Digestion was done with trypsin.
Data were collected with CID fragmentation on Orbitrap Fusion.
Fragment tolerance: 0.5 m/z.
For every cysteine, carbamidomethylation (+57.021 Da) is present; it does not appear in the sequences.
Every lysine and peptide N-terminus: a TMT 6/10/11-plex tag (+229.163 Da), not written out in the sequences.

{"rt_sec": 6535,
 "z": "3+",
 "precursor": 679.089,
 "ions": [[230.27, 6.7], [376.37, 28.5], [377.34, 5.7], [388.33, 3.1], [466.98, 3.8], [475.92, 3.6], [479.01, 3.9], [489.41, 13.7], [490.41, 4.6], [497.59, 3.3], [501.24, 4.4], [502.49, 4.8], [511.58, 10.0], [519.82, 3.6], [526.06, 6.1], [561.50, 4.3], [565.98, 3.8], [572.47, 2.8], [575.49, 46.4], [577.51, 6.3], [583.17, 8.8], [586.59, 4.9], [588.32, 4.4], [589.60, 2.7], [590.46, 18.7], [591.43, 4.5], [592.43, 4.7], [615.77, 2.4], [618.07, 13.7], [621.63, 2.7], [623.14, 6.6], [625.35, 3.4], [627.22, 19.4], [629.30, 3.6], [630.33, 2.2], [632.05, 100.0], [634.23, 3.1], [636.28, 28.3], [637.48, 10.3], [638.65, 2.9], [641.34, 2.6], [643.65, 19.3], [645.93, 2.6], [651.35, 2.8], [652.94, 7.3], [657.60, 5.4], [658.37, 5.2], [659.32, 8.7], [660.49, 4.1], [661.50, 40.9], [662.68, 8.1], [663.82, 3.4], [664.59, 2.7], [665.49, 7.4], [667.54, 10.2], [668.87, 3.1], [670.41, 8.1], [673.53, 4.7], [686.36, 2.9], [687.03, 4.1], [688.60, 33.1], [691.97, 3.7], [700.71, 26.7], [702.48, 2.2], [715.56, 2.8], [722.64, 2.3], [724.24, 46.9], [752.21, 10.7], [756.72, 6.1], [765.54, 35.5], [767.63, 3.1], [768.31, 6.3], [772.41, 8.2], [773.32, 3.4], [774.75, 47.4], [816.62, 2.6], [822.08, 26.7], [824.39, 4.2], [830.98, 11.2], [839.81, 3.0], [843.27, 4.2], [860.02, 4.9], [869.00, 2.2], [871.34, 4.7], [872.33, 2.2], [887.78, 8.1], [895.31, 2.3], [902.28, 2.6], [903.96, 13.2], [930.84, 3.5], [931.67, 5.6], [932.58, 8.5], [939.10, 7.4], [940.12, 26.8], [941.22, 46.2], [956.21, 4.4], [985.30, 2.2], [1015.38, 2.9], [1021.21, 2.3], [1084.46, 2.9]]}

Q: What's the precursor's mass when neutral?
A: A neutral mass of 2034.245 Da follows from (m/z − 1.00728) × 3.

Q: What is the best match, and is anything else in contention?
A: SALSAIVNGKPYK
Probability: 0.99

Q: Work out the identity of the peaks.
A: 632.05 is y7++; 724.24 is y9++; 688.60 is y8++; 376.37 is y1+; 636.28 is y3+; 700.71 is b10++; 830.98 is b12++; 583.17 is y6++; 659.32 is b5+; 772.41 is b6+; 377.34 is y1+ isotope; 588.32 is b4+; 501.24 is b3+; 660.49 is b5+ isotope; 773.32 is b6+ isotope; 388.33 is b2+

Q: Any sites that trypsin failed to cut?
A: No missed sites.

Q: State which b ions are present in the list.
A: b2, b3, b4, b5, b6, b10 and b12.